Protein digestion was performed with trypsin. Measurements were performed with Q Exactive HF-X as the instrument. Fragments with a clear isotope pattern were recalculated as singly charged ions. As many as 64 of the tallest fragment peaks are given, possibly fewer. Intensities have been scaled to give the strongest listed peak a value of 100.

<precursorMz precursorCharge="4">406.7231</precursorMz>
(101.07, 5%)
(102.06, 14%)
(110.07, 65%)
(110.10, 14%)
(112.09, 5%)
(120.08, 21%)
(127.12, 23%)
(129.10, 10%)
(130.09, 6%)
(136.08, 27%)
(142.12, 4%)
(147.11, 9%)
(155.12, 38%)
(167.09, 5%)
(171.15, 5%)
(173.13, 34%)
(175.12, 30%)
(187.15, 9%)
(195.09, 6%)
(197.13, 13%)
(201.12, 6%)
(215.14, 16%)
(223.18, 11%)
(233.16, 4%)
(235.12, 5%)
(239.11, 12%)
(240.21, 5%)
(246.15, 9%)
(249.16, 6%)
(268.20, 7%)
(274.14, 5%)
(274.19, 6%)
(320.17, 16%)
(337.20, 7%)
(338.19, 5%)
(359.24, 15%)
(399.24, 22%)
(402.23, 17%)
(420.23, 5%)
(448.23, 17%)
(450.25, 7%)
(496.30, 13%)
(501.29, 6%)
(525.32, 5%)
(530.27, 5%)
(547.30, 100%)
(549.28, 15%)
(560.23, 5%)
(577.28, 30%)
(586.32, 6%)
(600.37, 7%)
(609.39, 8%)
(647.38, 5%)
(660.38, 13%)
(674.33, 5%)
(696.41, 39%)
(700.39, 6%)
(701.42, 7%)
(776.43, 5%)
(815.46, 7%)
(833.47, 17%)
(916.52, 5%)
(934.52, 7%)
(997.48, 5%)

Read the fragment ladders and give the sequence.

A neutral mass of 1622.863 Da follows from the precursor at m/z 406.7231 with charge 4+.

The y ions, taken from the C-terminus, build up from water plus a proton (19.018):
y1 175.12: +156.10 = R
y2 246.15: +71.03 = A
y3 359.24: +113.09 = L/I
y4 496.30: +137.06 = H
y5 609.39: +113.09 = L/I
y6 696.41: +87.02 = S
y7 833.47: +137.06 = H
y8 934.52: +101.05 = T
Subtract the last y ion from the whole peptide (MH+): 689.35 = a gap that this step does not resolve

Series: b; read from: N-terminus; start: a proton (1.007):
b2 320.17: +319.16 = a gap, perhaps R + Y
b3 448.23: +128.06 = Q
b4 577.28: +129.05 = E

b 577.28 plus y 934.52 differs from the neutral mass plus two protons by 113.08 = L/I

Partial sequence: [319.16]QELTHSLHLAR. L stands for leucine or isoleucine, which have the same mass.

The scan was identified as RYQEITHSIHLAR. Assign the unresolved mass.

The gap of 319.16 is RY, calculated 319.164.
Its calculated mass is 1622.864 Da, and the precursor gives 1622.863.

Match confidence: 0.99
Peak labels:
110.07 → H immonium
696.41 → y6
577.28 → b4
175.12 → y1
136.08 → Y immonium
448.23 → b3
833.47 → y7
320.17 → b2
359.24 → y3
549.28 → a4
102.06 → E immonium
496.30 → y4
246.15 → y2
609.39 → y5
815.46 → y7-H2O
934.52 → y8
420.23 → a3
916.52 → y8-H2O
997.48 → b8-H2O
112.09 → R-NH3 immonium
101.07 → Q immonium